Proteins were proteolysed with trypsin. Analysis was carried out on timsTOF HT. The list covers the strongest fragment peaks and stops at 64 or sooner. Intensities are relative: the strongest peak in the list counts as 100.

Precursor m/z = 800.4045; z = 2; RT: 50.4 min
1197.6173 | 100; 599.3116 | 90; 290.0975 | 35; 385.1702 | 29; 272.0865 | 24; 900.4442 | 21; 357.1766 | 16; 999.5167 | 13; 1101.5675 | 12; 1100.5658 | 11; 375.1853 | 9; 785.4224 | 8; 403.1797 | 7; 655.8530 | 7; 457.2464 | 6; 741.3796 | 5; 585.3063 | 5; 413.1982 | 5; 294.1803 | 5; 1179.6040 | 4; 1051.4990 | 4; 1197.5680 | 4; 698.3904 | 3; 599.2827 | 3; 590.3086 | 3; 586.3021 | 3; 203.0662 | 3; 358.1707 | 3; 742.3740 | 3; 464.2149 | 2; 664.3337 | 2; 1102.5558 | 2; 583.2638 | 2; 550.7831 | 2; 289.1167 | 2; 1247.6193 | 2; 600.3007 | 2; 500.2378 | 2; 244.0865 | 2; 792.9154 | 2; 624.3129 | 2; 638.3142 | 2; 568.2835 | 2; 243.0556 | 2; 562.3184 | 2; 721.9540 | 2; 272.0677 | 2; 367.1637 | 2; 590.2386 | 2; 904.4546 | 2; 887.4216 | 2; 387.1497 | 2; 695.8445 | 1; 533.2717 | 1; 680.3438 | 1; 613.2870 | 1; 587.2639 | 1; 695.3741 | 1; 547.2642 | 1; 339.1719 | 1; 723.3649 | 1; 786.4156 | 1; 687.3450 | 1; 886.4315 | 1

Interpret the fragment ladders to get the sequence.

The precursor sits at m/z 800.4045 with charge 2+, so the neutral mass is 1598.794 Da.

y fragments, read from the C-terminus, starting with one water and one proton (19.018):
y2 294.1803: +275.1625 = perhaps F + K (order unknown)
y3 457.2464: +163.0661 = Y
y4 585.3063: +128.0599 = Q
y5 698.3904: +113.0841 = L/I
y6 785.4224: +87.0320 = S
y7 900.4442: +115.0218 = D
y8 999.5167: +99.0725 = V
y9 1100.5658: +101.0491 = T
y10 1197.6173: +97.0515 = P
From the final y ion to the whole peptide (MH+): 402.18 = an unresolved gap

b series, read from the N-terminus, beginning at a proton (1.007):
b2 203.0662: +202.0589 = perhaps A + M, or D + S (order unknown)
b3 290.0975: +87.0313 = S
b4 403.1797: +113.0822 = L/I
b5 500.2378: +97.0581 = P

Together the steps give {202.0589}SLPTVDSLQY{275.1625}, with each open stretch written as its mass. Each L may be isoleucine.

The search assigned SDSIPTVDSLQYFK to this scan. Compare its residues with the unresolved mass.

Gap 202.0589 -> SD (202.059)
Gap 275.1625 -> FK (275.163)
The peptide's calculated mass is 1598.783 Da.

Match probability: 99%
Ion assignments:
mz,ion
294.1803,y2
457.2464,y3
585.3063,y4
698.3904,y5
785.4224,y6
900.4442,y7
999.5167,y8
1100.5658,y9
550.7831,y9^2
1197.6173,y10
599.3116,y10^2
655.8530,y11^2
203.0662,b2
290.0975,b3
403.1797,b4
500.2378,b5
568.2835,y4-NH3
1179.6040,y10-H2O
590.3086,y10-H2O^2
272.0865,b3-H2O
385.1702,b4-H2O
583.2638,b6-H2O
375.1853,a4
1101.5675,y9+i